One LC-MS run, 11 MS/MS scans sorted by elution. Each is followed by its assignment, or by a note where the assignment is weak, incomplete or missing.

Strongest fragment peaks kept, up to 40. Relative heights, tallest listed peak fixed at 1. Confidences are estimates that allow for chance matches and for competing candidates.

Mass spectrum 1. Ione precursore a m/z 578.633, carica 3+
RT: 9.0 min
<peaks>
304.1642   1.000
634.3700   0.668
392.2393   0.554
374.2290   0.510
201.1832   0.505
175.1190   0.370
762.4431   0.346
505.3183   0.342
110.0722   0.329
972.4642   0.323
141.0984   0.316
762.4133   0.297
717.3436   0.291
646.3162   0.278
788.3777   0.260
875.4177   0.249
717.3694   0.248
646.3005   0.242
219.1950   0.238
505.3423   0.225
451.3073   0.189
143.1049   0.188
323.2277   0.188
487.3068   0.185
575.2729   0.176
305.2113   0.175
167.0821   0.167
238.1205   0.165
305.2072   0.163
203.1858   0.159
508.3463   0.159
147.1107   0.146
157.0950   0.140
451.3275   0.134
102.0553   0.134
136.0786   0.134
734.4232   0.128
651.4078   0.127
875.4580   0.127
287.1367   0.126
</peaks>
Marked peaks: 304.1642 -> y2; 634.3700 -> b3; 392.2393 -> b1; 175.1190 -> y1; 762.4431 -> b4; 972.4642 -> y10; 717.3436 -> y7; 646.3162 -> y6; 788.3777 -> y8; 875.4177 -> y9; 575.2729 -> y5; 305.2113 -> intact tag; 157.0950 -> int(GV); 102.0553 -> imm E; 287.1367 -> y2-NH3
Top candidate: [iTRAQ8plex]-SLEQPSAAAGVDER
Assignment confidence: 0.99
Residues whose order the peaks leave open: L2-E3, G10-D12

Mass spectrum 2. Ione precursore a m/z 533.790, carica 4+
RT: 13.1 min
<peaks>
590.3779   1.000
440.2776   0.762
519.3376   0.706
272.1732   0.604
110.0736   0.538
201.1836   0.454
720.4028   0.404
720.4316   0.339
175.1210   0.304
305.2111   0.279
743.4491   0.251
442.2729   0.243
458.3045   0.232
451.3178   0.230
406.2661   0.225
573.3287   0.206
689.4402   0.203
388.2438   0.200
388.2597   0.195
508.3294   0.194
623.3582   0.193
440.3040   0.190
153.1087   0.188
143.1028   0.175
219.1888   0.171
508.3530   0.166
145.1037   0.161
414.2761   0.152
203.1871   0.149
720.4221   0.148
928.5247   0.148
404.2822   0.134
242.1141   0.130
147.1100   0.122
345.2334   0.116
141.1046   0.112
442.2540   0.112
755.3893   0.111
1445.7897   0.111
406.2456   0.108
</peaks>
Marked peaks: 110.0736 -> imm H; 175.1210 -> y1; 305.2111 -> intact tag; 743.4491 -> y7; 442.2729 -> b1; 458.3045 -> y4; 573.3287 -> y5; 414.2761 -> a1; 928.5247 -> y9; 755.3893 -> b4
Top candidate: [iTRAQ8plex]-HPSELAHGANAGLDIAVR
Assignment confidence: 0.90
Residues whose order the peaks leave open: P2-E4, L5-A9, N10-A11, G12-L13, I15-V17

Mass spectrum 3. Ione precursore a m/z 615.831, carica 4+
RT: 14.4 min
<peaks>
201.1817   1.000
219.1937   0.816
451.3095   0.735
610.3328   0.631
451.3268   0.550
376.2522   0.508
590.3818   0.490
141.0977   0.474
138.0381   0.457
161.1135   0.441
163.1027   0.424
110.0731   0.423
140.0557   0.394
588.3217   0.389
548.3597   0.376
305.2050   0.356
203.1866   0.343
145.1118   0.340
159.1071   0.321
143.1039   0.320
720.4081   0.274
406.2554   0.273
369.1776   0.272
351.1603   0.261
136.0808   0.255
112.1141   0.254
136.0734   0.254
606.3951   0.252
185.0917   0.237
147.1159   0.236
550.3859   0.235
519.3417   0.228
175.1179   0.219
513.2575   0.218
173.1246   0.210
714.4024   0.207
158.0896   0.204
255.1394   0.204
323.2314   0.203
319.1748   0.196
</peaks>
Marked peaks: 451.3268 -> y1; 136.0734 -> imm Y; 550.3859 -> y2
Top candidate: [iTRAQ8plex]-VSQGSQQGVREYASEVK[iTRAQ8plex]
Assignment confidence: 0.60
Runners-up: anything else, probability 0.40

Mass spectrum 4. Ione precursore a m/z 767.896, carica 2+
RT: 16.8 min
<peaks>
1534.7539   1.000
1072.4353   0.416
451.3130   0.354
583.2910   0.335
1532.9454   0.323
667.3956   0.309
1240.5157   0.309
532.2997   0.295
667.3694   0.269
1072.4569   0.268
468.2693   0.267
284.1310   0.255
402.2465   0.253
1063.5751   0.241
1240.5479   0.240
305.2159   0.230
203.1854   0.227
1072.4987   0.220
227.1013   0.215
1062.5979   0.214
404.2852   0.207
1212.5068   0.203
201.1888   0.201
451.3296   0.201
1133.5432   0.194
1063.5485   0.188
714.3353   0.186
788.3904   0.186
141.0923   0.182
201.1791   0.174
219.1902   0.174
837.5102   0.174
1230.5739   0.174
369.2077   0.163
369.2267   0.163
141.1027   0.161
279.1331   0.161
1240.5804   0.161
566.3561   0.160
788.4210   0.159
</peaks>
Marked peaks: 402.2465 -> y4; 404.2852 -> b1; 1133.5432 -> b8; 788.3904 -> y8
Top candidate: [iTRAQ8plex]-VDIDEAADVAGR
Assignment confidence: 0.90
Protein's organism: Arachis hypogaea | Residues whose order the peaks leave open: D2-D4, E5-D8, V9-R12

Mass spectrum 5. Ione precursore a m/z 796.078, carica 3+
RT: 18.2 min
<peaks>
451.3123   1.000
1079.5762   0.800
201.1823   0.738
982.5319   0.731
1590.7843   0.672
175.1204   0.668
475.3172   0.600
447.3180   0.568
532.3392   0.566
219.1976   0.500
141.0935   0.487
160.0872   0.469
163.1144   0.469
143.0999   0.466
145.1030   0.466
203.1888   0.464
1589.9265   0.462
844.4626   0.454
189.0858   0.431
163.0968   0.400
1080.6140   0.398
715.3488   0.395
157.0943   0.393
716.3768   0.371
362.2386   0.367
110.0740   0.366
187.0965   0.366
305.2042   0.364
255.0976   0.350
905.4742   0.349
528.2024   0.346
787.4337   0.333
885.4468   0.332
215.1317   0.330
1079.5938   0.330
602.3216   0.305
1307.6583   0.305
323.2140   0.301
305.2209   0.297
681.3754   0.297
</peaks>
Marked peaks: 1079.5762 -> y10; 982.5319 -> y9; 175.1204 -> y1; 475.3172 -> b2; 447.3180 -> a2; 532.3392 -> b3; 362.2386 -> b1; 1307.6583 -> b12
Top candidate: [iTRAQ8plex]-GIGPSAGTSSGMPPAVITNPDR
Assignment confidence: 0.90
Protein's organism: Arachis hypogaea | Residues whose order the peaks leave open: P4-M12, P14-D21

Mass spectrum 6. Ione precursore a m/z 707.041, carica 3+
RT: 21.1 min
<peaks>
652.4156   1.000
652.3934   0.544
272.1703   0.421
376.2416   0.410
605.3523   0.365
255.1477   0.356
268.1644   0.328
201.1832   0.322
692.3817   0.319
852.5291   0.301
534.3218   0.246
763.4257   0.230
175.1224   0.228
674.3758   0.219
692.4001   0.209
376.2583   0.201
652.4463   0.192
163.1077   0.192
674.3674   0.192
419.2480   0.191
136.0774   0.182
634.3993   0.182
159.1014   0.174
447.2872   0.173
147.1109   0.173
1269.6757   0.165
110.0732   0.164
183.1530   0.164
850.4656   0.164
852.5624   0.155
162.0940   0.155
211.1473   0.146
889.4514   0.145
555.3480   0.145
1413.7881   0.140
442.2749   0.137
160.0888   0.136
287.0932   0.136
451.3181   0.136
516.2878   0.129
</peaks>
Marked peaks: 652.4156 -> y6; 272.1703 -> y2; 605.3523 -> b4; 255.1477 -> y2-NH3; 268.1644 -> int(PLG); 692.3817 -> b5; 852.5291 -> y8; 534.3218 -> b3; 763.4257 -> b6; 175.1224 -> y1; 674.3758 -> b5-H2O; 447.2872 -> b2; 1269.6757 -> y13; 850.4656 -> b7; 889.4514 -> b8-H2O; 442.2749 -> y4
Top candidate: [iTRAQ8plex]-AASASASGSGSESLPLGLPR
Assignment confidence: 0.99
Protein's organism: Arachis hypogaea | Residues whose order the peaks leave open: A1-A2, G8-E12, S13-L14, P15-L16, G17-L18

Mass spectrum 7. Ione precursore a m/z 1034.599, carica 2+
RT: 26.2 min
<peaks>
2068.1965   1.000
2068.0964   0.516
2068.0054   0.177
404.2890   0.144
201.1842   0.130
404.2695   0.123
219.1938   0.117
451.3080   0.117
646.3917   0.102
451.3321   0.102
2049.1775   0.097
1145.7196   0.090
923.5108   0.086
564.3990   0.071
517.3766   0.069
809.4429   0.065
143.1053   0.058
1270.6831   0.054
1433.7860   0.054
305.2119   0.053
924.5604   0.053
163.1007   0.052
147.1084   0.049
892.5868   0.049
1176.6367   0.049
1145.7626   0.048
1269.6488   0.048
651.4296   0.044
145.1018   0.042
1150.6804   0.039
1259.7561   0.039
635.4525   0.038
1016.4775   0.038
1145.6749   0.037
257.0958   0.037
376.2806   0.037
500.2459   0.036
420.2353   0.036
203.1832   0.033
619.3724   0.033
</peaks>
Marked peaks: 1145.7196 -> y9; 923.5108 -> b5; 564.3990 -> y2; 1433.7860 -> b11; 305.2119 -> intact tag; 892.5868 -> y6; 1176.6367 -> b8; 1259.7561 -> y10; 376.2806 -> a1
Top candidate: [iTRAQ8plex]-VIEYNPGVSAVAIK[iTRAQ8plex]
Assignment confidence: 0.90
Residues whose order the peaks leave open: V1-Y4, P6-V8, S9-V11, I13-K14

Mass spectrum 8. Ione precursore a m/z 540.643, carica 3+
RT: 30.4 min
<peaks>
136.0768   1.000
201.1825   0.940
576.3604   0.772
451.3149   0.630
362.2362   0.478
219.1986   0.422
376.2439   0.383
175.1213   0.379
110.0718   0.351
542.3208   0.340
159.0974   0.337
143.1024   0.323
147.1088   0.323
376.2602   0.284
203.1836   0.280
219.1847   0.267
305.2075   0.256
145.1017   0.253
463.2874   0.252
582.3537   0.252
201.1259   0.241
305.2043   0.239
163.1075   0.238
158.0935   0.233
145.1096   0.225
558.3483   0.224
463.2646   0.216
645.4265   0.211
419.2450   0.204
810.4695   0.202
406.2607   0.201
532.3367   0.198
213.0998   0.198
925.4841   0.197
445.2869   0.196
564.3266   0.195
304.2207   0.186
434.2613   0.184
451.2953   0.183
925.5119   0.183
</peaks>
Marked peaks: 136.0768 -> imm Y; 576.3604 -> b3; 451.3149 -> y1; 376.2439 -> b1; 305.2075 -> intact tag; 582.3537 -> y2; 558.3483 -> b3-H2O; 925.4841 -> b6
Top candidate: [iTRAQ8plex]-ASLYADLMK[iTRAQ8plex]
Assignment confidence: 0.99
Residues whose order the peaks leave open: S2-L3, Y4-D6

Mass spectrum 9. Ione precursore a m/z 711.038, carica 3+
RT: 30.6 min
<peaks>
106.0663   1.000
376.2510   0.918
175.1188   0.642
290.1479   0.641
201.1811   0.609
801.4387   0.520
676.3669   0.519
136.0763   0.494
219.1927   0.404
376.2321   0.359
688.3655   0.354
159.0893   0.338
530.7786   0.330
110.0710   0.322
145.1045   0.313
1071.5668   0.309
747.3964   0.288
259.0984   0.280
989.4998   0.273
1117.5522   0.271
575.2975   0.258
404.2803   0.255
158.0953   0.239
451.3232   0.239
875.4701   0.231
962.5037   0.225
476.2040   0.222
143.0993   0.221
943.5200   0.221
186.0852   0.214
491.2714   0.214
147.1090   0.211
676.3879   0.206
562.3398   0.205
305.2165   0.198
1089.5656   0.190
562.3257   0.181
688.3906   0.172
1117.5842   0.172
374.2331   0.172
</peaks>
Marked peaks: 376.2510 -> b1; 175.1188 -> y1; 290.1479 -> y2; 801.4387 -> y7; 676.3669 -> b3; 688.3655 -> y6; 159.0893 -> imm W; 1071.5668 -> y11; 747.3964 -> b4; 989.4998 -> b6; 158.0953 -> y1-NH3; 875.4701 -> b5; 476.2040 -> y4; 943.5200 -> y9; 186.0852 -> int(NA); 1089.5656 -> a8; 562.3257 -> b2; 1117.5842 -> b8
Top candidate: [iTRAQ8plex]-AWNAQNAGAAAILVADDR
Assignment confidence: 0.99
Residues whose order the peaks leave open: L13-V14, A15-D16

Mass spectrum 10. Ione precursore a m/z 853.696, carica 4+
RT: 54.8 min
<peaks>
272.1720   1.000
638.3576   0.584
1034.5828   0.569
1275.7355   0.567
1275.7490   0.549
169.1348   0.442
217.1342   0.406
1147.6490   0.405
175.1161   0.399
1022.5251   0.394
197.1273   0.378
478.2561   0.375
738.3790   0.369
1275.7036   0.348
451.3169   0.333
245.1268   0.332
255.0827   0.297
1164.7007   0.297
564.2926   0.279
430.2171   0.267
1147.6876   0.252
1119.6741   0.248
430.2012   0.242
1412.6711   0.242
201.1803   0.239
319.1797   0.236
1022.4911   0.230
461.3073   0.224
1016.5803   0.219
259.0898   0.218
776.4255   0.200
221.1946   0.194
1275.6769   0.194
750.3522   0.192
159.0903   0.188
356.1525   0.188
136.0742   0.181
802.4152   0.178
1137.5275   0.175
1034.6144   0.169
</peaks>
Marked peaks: 1034.5828 -> b6; 1275.7355 -> b8; 175.1161 -> y1; 1022.5251 -> y9; 738.3790 -> y6; 245.1268 -> y2-NH3; 1147.6876 -> b7; 1119.6741 -> a7; 1412.6711 -> y12; 461.3073 -> b1; 1016.5803 -> b6-H2O
Top candidate: [iTRAQ8plex]-RPEFLSLQPFGQVPVFQDGNISLFESR
Assignment confidence: 0.90
Protein's organism: Arachis hypogaea | Residues whose order the peaks leave open: P2-S6, P9-V15, F16-D18, G19-I21, S22-S26

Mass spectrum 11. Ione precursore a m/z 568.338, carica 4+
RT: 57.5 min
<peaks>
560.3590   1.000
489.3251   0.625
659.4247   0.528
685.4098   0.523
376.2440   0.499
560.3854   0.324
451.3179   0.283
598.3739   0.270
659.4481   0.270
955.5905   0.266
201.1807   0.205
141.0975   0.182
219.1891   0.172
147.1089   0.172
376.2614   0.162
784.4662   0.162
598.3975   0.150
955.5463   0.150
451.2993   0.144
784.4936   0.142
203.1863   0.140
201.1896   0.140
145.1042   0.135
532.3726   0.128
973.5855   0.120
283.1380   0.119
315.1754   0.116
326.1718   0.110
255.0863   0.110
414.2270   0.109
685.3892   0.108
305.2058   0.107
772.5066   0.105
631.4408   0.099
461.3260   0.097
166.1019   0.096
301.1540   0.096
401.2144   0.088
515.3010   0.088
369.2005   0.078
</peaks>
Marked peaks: 560.3590 -> b3; 489.3251 -> b2; 685.4098 -> y3; 376.2440 -> b1; 451.3179 -> y1; 659.4481 -> b4; 955.5905 -> b8-H2O; 598.3975 -> y2; 784.4936 -> y4; 532.3726 -> a3; 973.5855 -> b8; 772.5066 -> b5; 631.4408 -> a4
Top candidate: [iTRAQ8plex]-ALAVLGGSVIETAVSFK[iTRAQ8plex]
Assignment confidence: 0.99
Residues whose order the peaks leave open: G6-S8, V9-A13

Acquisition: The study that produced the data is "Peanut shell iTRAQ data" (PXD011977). The sample comes from Arachis hypogaea. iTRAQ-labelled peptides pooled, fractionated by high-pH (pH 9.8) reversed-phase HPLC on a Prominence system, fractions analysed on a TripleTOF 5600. Recorded for this sample: run type: fraction series; material: shell; extract: high-pH reversed-phase peptide fraction; itraq channels: mixed treatment conditions. Peptides were generated by digestion with trypsin. Instrument used: TripleTOF 5600.